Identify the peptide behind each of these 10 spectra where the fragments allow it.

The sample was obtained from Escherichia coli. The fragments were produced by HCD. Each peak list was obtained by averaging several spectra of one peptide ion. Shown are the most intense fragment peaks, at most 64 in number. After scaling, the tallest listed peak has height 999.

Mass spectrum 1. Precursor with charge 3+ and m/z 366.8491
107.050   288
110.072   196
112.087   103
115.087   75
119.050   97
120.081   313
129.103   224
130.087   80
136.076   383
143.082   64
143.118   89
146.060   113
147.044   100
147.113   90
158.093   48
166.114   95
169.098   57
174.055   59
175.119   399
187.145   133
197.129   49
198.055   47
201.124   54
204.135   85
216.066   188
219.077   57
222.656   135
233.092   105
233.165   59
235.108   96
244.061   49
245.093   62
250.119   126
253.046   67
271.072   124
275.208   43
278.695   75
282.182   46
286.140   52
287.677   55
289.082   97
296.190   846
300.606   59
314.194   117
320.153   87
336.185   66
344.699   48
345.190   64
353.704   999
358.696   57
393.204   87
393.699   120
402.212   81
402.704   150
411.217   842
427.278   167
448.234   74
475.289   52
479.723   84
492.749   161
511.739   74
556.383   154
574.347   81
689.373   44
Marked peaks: {"175.119": "y1 +R", "166.114": "y2++ +R", "222.656": "y3++ +I", "296.190": "y4++ +F", "353.704": "y5++ +D", "411.217": "y6++ +D", "492.749": "y7++ +Y", "158.093": "y1-NH3", "314.194": "y2-NH3", "427.278": "y3-NH3", "574.347": "y4-NH3", "287.677": "y4-NH3++", "689.373": "y5-NH3", "344.699": "y5-H2O++", "345.190": "y5-NH3++", "402.212": "y6-H2O++", "402.704": "y6-NH3++", "250.119": "a2", "112.087": "imm. R-NH3", "120.081": "imm. F", "136.076": "imm. Y"}
Candidates:
1) NYDDFIRR	99%

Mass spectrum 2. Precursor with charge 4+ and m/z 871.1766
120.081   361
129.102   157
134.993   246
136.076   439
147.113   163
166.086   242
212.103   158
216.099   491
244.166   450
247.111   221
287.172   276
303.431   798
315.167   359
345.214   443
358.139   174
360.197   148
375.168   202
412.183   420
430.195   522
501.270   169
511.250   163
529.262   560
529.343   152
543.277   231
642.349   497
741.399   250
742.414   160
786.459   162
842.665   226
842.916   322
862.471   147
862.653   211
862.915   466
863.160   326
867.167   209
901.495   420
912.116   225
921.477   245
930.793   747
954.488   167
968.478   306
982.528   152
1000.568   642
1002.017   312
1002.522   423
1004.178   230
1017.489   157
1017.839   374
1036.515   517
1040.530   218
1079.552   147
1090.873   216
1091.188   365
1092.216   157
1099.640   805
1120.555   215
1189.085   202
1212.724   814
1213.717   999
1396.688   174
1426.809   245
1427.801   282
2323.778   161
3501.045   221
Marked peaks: {"1040.530": "y17++", "1120.555": "y18++ +C[Carbamidomethyl]", "1189.085": "y19++ +H", "930.793": "y24+++", "968.478": "y25+++ +I", "1017.489": "y26+++ +F", "1036.515": "y27+++ +G", "1090.873": "y28+++ +Y", "842.665": "y29++++ +P", "212.103": "b2 +NP", "375.168": "b3 +Y", "358.139": "b3-NH3", "120.081": "imm. F", "136.076": "imm. Y", "842.916": "y29++++ iso1", "1017.839": "y26+++ iso1"}
Candidates:
1) NPYGFIGGIDAHC[Carbamidomethyl]FEESYLRELITEVAPQR	90%

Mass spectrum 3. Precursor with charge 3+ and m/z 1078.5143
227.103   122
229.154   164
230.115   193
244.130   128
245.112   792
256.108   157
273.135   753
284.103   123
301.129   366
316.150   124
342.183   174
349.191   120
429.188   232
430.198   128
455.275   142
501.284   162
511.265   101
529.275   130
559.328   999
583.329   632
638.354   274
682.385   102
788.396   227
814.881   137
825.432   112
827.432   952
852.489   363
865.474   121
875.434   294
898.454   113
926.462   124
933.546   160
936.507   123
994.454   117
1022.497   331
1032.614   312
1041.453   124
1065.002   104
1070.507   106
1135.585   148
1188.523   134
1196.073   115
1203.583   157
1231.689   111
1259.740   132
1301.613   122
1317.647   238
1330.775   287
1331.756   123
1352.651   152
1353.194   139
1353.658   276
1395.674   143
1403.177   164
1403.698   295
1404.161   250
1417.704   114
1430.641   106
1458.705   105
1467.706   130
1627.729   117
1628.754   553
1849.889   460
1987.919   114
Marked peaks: {"349.191": "y3 +MAK", "559.328": "y5 +PL", "788.396": "y8 +GGD", "875.434": "y9 +S", "1022.497": "y10 +F", "1135.585": "y11 +I", "1395.674": "y13 +EM", "1849.889": "y17", "1065.002": "y20++ +AAH", "1196.073": "y22++ +YV", "1352.651": "y25++ +ALE", "1403.177": "y26++ +T", "301.129": "b2 +NW", "429.188": "b3 +Q", "1458.705": "y27-NH3++", "284.103": "b2-NH3", "273.135": "a2", "342.183": "PLM internal", "430.198": "b3 iso1", "1403.698": "y26++ iso1"}
Candidates:
1) NWQTALEYVAAHPELDEMIFSGGDPLMAK	90%

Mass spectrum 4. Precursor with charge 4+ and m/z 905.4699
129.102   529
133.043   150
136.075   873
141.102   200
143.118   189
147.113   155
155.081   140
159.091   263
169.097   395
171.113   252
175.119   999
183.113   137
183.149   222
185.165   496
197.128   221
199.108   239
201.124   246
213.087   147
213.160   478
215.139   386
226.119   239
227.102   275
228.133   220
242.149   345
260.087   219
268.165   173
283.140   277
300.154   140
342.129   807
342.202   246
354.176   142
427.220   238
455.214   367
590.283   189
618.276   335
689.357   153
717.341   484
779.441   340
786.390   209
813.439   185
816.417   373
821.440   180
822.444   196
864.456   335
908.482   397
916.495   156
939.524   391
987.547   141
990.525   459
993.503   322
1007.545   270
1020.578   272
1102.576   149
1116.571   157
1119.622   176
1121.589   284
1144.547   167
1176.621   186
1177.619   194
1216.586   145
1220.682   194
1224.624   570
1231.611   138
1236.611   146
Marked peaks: {"175.119": "y1 +R", "864.456": "y8", "993.503": "y9 +E", "1121.589": "y10 +K", "1236.611": "y11 +D", "990.525": "y17++", "1224.624": "y22++", "227.102": "b2 +PE", "342.129": "b3 +D", "455.214": "b4 +I", "618.276": "b5 +Y", "717.341": "b6 +V", "816.417": "b7 +V", "199.108": "a2", "427.220": "a4", "590.283": "a5", "689.357": "a6", "242.149": "GAL internal", "283.140": "PAN internal", "342.202": "VIE internal", "354.176": "PANA internal", "136.075": "imm. Y"}
Candidates:
1) PEDIYVVIEIPANADPIKYEIDKESGALFVDR	90%

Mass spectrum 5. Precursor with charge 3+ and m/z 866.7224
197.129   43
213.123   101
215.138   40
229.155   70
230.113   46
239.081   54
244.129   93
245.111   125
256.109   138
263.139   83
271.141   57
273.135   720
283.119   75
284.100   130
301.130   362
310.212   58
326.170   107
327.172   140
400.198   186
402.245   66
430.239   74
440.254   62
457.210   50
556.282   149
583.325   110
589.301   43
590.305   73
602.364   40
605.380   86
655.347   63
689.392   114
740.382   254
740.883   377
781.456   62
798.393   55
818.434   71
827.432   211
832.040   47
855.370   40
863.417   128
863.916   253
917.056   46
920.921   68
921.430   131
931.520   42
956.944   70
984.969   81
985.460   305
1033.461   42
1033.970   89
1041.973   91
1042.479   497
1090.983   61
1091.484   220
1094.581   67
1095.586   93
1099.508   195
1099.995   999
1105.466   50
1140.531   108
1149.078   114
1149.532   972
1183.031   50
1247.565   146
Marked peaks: {"402.245": "y4", "602.364": "y6 +SI", "689.392": "y7 +S", "818.434": "y8 +E", "931.520": "y9 +L", "1094.581": "y10 +Y", "740.883": "y13++ +N[Deamidated]RD", "798.393": "y14++ +D", "863.916": "y15++ +M", "921.430": "y16++ +D", "956.944": "y17++ +A", "985.460": "y18++ +G", "1042.479": "y19++ +N", "1099.995": "y20++ +D", "1149.532": "y21++ +V", "301.130": "b2 +NW", "400.198": "b3 +V", "855.370": "y15-NH3++", "1033.461": "y19-H2O++", "1033.970": "y19-NH3++", "1090.983": "y20-H2O++", "1091.484": "y20-NH3++", "1140.531": "y21-H2O++", "283.119": "b2-H2O", "284.100": "b2-NH3", "273.135": "a2"}
Candidates:
1) NWVDNGADMDN[Deamidated]RDYLESSIGLGR	90%
2) NWVDN[Deamidated]GADMDNRDYLESSIGLGR	5%

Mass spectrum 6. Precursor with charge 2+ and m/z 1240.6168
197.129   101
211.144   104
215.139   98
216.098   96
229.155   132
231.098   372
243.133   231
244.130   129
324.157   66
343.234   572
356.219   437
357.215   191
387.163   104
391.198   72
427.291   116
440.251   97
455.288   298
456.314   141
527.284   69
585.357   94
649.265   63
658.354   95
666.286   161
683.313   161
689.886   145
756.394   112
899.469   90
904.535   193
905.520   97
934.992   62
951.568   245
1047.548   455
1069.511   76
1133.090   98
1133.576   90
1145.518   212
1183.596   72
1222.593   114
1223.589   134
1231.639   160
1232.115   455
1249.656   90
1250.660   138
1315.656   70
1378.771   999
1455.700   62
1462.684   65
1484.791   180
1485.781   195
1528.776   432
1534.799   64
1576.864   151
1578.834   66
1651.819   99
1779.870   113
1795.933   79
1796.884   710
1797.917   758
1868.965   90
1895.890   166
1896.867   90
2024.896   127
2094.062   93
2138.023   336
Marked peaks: {"343.234": "y3 +PVK", "456.314": "y4 +L", "585.357": "y5 +E", "1315.656": "y12", "658.354": "y12++", "1796.884": "y17", "2094.062": "y20 +PQ[Deamidated]A", "1047.548": "y20++", "1133.090": "y22++ +GN", "1183.596": "y23++ +T", "216.098": "b2 +NT", "387.163": "b4 +GN", "1222.593": "b13", "1651.819": "b17", "1895.890": "b19 +ED", "2024.896": "b20 +E", "2138.023": "b21 +L", "1069.511": "b21++", "229.155": "y2-NH3", "1779.870": "y17-NH3", "666.286": "b7-H2O", "1231.639": "prec-H2O++", "1232.115": "prec-NH3++", "1133.576": "y22++ iso1", "1223.589": "b13 iso1", "1797.917": "y17 iso1", "1896.867": "b19 iso1"}
Candidates:
1) NTGNPQ[Deamidated]APGTLIGASRDEDELPVK	70%
2) NTGN[Deamidated]PQAPGTLIGASRDEDELPVK	15%

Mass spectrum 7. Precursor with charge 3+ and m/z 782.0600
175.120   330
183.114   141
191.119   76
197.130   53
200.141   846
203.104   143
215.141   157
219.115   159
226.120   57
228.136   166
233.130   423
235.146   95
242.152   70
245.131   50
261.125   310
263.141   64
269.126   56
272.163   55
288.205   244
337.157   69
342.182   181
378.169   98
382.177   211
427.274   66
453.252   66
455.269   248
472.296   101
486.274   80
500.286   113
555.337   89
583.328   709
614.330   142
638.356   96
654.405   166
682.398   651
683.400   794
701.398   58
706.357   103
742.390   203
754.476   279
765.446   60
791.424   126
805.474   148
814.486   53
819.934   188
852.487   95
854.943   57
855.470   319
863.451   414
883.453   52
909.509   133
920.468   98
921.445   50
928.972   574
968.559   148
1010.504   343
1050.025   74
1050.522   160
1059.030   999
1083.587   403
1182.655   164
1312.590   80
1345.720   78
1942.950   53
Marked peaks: {"175.120": "y1 +R", "805.474": "y6", "791.424": "y12++", "819.934": "y13++ +G", "863.451": "y14++ +S", "928.972": "y15++ +M", "1010.504": "y16++ +Y", "1059.030": "y17++ +P", "706.357": "y17+++", "228.136": "b2 +NI", "854.943": "y14-NH3++", "1050.025": "y17-H2O++", "1050.522": "y17-NH3++", "200.141": "a2"}
Candidates:
1) NIPYMSGPQWLHDFVLRDR	99%

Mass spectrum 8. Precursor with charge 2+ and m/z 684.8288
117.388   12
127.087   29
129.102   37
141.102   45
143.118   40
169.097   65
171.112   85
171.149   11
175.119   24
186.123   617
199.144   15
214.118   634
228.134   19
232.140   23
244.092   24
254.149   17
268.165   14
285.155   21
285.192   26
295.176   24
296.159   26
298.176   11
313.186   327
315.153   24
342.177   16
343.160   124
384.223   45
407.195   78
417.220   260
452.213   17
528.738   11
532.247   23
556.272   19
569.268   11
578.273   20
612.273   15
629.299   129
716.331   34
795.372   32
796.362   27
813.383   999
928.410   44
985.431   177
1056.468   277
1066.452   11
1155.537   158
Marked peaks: {"175.119": "y1 +R", "232.140": "y2 +G", "417.220": "y4 +GQ", "532.247": "y5 +D", "629.299": "y6 +P", "716.331": "y7 +S", "813.383": "y8 +P", "407.195": "y8++", "928.410": "y9 +D", "985.431": "y10 +G", "1056.468": "y11 +A", "528.738": "y11++", "1155.537": "y12 +V", "578.273": "y12++", "214.118": "b2 +NV", "313.186": "b3 +V", "384.223": "b4 +A", "556.272": "b6 +GD", "612.273": "y6-NH3", "795.372": "y8-H2O", "796.362": "y8-NH3", "569.268": "y12-H2O++", "295.176": "b3-H2O", "296.159": "b3-NH3", "186.123": "a2", "285.192": "a3", "143.118": "VA-CO internal", "171.112": "VA internal", "171.149": "VV-CO internal", "199.144": "VV internal", "228.134": "VAG internal", "244.092": "AGD internal", "343.160": "VAGD internal"}
Candidates:
1) NVVAGDPSPDGQGR	99%

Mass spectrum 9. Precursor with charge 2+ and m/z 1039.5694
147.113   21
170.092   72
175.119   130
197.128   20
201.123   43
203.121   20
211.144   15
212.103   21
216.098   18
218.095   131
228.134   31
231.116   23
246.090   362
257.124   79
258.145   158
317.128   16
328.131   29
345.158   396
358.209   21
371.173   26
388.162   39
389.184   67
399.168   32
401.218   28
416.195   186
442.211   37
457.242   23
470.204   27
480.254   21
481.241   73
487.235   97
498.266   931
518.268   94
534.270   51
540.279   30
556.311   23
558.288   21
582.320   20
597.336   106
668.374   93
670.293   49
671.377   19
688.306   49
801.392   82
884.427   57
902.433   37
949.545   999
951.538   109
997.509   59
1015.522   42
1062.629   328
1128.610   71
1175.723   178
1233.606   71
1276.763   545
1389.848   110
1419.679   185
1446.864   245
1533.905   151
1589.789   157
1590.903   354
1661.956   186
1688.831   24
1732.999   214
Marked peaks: {"175.119": "y1 +R", "401.218": "y3 +PE", "498.266": "y4 +P", "597.336": "y5 +V", "668.374": "y6 +A", "949.545": "y9 +PAL", "1062.629": "y10 +L", "1175.723": "y11 +L", "1276.763": "y12 +T", "1389.848": "y13 +I", "1446.864": "y14 +G", "1533.905": "y15 +S", "1661.956": "y17 +AG", "1732.999": "y18 +A", "480.254": "y4-H2O", "481.241": "y4-NH3", "328.131": "b3-H2O", "399.168": "b4-H2O", "470.204": "b5-H2O", "197.128": "VP internal", "203.121": "MV-CO internal", "211.144": "LP internal", "216.098": "AGS internal", "231.116": "MV internal", "258.145": "SGI internal"}
Candidates:
1) N[Deamidated]MVAAGSGITLLPALAVPPER	99%

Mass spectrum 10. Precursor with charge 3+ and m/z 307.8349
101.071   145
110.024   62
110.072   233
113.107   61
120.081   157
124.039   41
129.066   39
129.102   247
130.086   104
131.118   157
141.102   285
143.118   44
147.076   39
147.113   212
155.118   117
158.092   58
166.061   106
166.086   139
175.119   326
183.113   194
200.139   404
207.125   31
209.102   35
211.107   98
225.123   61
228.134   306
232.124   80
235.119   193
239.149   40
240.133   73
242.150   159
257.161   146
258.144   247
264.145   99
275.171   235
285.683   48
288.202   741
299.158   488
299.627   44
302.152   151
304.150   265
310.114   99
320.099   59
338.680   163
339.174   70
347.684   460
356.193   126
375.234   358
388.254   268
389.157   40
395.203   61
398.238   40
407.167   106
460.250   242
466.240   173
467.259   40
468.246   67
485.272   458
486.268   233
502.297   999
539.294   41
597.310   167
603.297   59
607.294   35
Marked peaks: {"175.119": "y1 +R", "288.202": "y2 +I", "460.250": "y4 +GD", "597.310": "y5 +H", "299.158": "y5++", "347.684": "y6++ +P", "232.124": "y6+++", "228.134": "b2 +NI", "158.092": "y1-NH3", "338.680": "y6-H2O++", "339.174": "y6-NH3++", "211.107": "b2-NH3", "200.139": "a2", "310.114": "HGD internal", "407.167": "PHGD internal", "110.072": "imm. H"}
Candidates:
1) NIPHGDIR	99%